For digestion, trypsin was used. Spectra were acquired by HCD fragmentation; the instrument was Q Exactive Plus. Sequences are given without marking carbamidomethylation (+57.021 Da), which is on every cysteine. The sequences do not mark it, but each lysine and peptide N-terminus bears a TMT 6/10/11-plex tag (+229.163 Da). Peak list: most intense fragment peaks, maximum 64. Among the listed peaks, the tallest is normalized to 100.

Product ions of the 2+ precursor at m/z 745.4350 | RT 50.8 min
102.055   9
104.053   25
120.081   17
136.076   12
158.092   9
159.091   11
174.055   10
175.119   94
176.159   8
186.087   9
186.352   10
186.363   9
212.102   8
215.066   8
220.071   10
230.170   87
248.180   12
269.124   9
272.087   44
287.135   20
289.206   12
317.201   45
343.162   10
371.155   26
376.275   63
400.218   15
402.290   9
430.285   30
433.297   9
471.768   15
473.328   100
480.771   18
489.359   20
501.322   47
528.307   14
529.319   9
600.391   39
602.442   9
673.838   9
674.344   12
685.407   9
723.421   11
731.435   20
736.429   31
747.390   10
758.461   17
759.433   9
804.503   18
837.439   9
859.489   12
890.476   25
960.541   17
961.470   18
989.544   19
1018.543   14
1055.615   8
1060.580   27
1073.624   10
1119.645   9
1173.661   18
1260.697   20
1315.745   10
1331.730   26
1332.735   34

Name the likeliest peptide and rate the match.
SLAVMQTLLER (confidence 99%)

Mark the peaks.
102.055 Imm-E | 104.053 Imm-M | 158.092 y1-NH3 | 175.119 y1 | 230.170 intact tag | 287.135 y2-NH3 | 289.206 a1 | 317.201 b1 | 400.218 y3-NH3 | 402.290 a2 | 430.285 b2 | 473.328 a3 | 501.322 b3 | 600.391 b4 | 731.435 b5 | 736.429 precursor-H2O++ | 759.433 y6 | 859.489 b6 | 890.476 y7 | 960.541 b7 | 989.544 y8 | 1055.615 b8-H2O | 1060.580 y9 | 1073.624 b8 | 1173.661 y10 | 1315.745 b10

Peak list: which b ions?
b1, b2, b3, b4, b5, b6, b7, b8 and b10.

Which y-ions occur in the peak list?
y1, y6, y7, y8, y9 and y10.

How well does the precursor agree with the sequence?
Theory gives m/z 745.4341; the error is then +1.2 ppm.

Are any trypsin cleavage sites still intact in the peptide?
The peptide contains none.